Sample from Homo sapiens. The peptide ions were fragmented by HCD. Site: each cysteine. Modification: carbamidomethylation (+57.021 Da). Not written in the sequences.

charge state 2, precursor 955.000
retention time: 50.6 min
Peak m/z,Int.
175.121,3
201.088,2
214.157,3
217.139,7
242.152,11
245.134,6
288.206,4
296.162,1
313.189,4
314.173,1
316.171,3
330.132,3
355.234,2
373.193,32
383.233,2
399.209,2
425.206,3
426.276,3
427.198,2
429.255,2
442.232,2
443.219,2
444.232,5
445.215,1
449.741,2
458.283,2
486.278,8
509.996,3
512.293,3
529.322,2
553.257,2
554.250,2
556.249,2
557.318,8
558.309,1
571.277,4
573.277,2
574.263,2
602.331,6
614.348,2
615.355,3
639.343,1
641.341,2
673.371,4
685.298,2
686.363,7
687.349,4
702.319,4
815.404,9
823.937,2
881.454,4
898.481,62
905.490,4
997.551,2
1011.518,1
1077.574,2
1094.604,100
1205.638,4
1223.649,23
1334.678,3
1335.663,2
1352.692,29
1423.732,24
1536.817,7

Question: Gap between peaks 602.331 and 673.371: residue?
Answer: Spacing 71.040 -> alanine (A), residue mass 71.037.

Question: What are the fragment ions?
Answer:
175.121,y1
288.206,y2
602.331,y5
673.371,y6
898.481,y8
449.741,y8^2
997.551,y9
1094.604,y10
1223.649,y11
1352.692,y12
1423.732,y13
1536.817,y14
245.134,b2
373.193,b3
486.278,b4
557.318,b5
686.363,b6
815.404,b7
1011.518,b9
881.454,y8-NH3
1077.574,y10-NH3
1205.638,y11-H2O
1334.678,y12-H2O
1335.663,y12-NH3
823.937,y15-H2O^2
217.139,a2
458.283,a4
529.322,a5
201.088,AE internal
214.157,LQ-CO internal
242.152,LQ internal
296.162,LAE-H2O internal
313.189,QLA internal
314.173,LAE internal
330.132,AEE internal
355.234,LQL internal
426.276,LQLA internal
442.232,QLAE internal
443.219,LAEE internal

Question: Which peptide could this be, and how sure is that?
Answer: MLQLAEEPVPQAGQELR
ID confidence: high

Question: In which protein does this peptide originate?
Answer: Nicotinate phosphoribosyltransferase (NAPRT, Q6XQN6), residues 437 to 453.

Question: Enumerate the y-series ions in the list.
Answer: y1, y2, y5, y6, y8, y9, y10, y11, y12, y13 and y14.

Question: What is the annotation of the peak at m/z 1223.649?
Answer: For m/z 1223.649, the assignment is y11: the last 11 residues (EPVPQAGQELR), charge 1+.